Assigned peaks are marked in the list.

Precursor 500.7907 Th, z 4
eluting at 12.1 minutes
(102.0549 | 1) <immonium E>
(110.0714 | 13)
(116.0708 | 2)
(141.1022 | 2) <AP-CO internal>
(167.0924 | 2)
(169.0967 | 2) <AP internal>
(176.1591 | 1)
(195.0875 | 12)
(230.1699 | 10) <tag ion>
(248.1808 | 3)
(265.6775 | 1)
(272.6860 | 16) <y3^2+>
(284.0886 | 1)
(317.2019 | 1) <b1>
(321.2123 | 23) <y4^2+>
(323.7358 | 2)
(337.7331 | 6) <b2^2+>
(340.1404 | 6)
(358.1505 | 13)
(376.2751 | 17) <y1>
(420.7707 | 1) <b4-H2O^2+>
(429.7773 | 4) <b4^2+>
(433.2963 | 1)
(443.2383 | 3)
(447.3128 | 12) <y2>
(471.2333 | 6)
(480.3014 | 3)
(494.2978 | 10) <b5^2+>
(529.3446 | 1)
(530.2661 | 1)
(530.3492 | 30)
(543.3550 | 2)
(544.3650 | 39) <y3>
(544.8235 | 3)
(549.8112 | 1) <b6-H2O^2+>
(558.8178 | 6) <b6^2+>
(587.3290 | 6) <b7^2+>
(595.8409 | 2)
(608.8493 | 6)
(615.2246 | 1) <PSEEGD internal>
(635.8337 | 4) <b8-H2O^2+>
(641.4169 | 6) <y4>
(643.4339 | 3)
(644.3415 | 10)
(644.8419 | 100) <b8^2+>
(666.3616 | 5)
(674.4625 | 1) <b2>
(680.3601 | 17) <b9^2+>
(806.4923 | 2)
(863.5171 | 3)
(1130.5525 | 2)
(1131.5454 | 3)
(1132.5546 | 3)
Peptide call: [TMT6plex]-SK[TMT6plex]PSEEGDAPPAK[TMT6plex]
ID confidence: good, 90%
Modified residues: a TMT 6/10/11-plex tag on the N-terminus, a TMT 6/10/11-plex tag on K2 and a TMT 6/10/11-plex tag on K13 | Formula: C79[13C]12H149N18[15N]3O28 | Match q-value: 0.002 | From protein: U4/U6 small nuclear ribonucleoprotein Prp4 (PRPF4, A0A8V1AGK5) | Position in protein: 113-125 | Taxon: Gallus gallus | Measured neutral mass: 1999.134 Da

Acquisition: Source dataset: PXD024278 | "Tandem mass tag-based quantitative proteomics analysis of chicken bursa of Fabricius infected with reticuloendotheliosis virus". The analysed material came from Gallus gallus. Experimental condition: strain: specific-pathogen-free chicken; material: bursa of Fabricius; fraction: 5. The protease used was trypsin. Measured on Q Exactive Plus (HCD).